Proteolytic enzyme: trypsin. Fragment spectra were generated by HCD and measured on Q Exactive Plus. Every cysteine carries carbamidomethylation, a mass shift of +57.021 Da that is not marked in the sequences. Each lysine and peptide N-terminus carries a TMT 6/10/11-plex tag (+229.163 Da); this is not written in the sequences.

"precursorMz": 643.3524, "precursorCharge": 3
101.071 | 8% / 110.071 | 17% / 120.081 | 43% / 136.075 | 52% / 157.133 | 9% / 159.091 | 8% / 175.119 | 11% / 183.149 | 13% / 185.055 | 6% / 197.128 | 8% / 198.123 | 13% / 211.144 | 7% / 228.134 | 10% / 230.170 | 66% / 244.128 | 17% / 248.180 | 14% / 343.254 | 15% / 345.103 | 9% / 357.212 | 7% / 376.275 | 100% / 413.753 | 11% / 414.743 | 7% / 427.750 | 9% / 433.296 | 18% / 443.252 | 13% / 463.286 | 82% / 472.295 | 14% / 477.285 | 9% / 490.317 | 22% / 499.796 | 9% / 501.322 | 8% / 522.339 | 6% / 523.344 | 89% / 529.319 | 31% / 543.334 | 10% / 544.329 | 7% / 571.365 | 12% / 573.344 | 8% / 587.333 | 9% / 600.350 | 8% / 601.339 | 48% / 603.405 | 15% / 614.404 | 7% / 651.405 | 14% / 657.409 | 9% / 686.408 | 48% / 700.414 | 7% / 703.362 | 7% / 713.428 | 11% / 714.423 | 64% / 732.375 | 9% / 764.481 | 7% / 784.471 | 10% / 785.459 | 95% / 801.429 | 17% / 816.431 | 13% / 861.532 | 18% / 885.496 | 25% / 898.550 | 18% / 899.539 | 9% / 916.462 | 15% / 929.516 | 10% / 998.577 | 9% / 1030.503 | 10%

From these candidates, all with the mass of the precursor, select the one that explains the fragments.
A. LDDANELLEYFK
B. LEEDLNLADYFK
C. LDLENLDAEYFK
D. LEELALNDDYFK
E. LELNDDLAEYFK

LEELALNDDYFK (D). The b and y ion matches total 4 for A, 7 for B, 6 for C, 12 for D and 5 for E.

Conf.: near certain
Labelled peaks: y1 (376.275), y2 (523.344), y3 (686.408), y4 (801.429), y5 (916.462), y6 (1030.503), b1 (343.254), b2 (472.295), b3 (601.339), b4 (714.423), b5 (785.459), b6 (898.550), a3 (573.344), int LN (228.134), int NDD (345.103), immonium F (120.081), immonium Y (136.075), tag ion (230.170)